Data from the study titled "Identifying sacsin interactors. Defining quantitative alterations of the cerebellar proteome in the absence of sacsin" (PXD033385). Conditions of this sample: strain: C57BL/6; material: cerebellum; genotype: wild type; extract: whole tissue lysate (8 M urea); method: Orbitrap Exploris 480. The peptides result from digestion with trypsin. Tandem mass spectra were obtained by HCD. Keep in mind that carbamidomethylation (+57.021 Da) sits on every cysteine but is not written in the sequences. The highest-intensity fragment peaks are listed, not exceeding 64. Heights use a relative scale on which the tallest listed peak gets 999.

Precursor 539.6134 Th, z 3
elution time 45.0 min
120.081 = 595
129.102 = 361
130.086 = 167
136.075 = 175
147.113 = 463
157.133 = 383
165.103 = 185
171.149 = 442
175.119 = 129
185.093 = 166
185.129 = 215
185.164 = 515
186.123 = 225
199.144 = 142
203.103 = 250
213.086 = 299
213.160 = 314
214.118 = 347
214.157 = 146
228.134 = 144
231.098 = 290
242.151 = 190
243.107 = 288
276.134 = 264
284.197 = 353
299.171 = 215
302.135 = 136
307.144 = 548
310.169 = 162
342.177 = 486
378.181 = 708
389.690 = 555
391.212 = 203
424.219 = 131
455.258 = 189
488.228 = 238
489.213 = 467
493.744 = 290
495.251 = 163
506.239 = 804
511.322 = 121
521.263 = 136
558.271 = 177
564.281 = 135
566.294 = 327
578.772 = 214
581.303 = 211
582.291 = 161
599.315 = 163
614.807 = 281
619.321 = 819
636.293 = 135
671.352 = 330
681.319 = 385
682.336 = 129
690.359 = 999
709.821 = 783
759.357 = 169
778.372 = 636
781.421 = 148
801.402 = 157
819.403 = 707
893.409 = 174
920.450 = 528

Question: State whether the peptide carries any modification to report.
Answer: No.

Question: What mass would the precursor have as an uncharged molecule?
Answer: First m/z − 1.00728, then × 3: 1615.818 Da.

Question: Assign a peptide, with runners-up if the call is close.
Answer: VIAINVNDPDAANYK 99%

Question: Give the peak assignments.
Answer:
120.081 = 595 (?)
129.102 = 361 (y1-H2O)
130.086 = 167 (y1-NH3)
136.075 = 175 (imm. Y)
147.113 = 463 (y1)
157.133 = 383 (?)
165.103 = 185 (?)
171.149 = 442 (?)
175.119 = 129 (?)
185.093 = 166 (?)
185.129 = 215 (?)
185.164 = 515 (a2)
186.123 = 225 (?)
199.144 = 142 (?)
203.103 = 250 (?)
213.086 = 299 (?)
213.160 = 314 (b2)
214.118 = 347 (?)
214.157 = 146 (?)
228.134 = 144 (?)
231.098 = 290 (?)
242.151 = 190 (?)
243.107 = 288 (?)
276.134 = 264 (?)
284.197 = 353 (b3)
299.171 = 215 (internal AIN)
302.135 = 136 (?)
307.144 = 548 (?)
310.169 = 162 (?)
342.177 = 486 (?)
378.181 = 708 (?)
389.690 = 555 (y7^2)
391.212 = 203 (?)
424.219 = 131 (y3)
455.258 = 189 (?)
488.228 = 238 (?)
489.213 = 467 (?)
493.744 = 290 (?)
495.251 = 163 (y4)
506.239 = 804 (?)
511.322 = 121 (b5)
521.263 = 136 (?)
558.271 = 177 (?)
564.281 = 135 (?)
566.294 = 327 (y5)
578.772 = 214 (?)
581.303 = 211 (?)
582.291 = 161 (?)
599.315 = 163 (?)
614.807 = 281 (?)
619.321 = 819 (?)
636.293 = 135 (?)
671.352 = 330 (?)
681.319 = 385 (y6)
682.336 = 129 (?)
690.359 = 999 (?)
709.821 = 783 (?)
759.357 = 169 (?)
778.372 = 636 (y7)
781.421 = 148 (?)
801.402 = 157 (?)
819.403 = 707 (?)
893.409 = 174 (?)
920.450 = 528 (?)
Another precursor seems to contribute: VNQIGSVTEAIQACK (3+), giving b2 214.118, y2 307.144, b3 342.177, y3 378.181, b4 455.258, y4 506.239, b6 599.315, y5 619.321, y6 690.359, y7 819.403, y8 920.450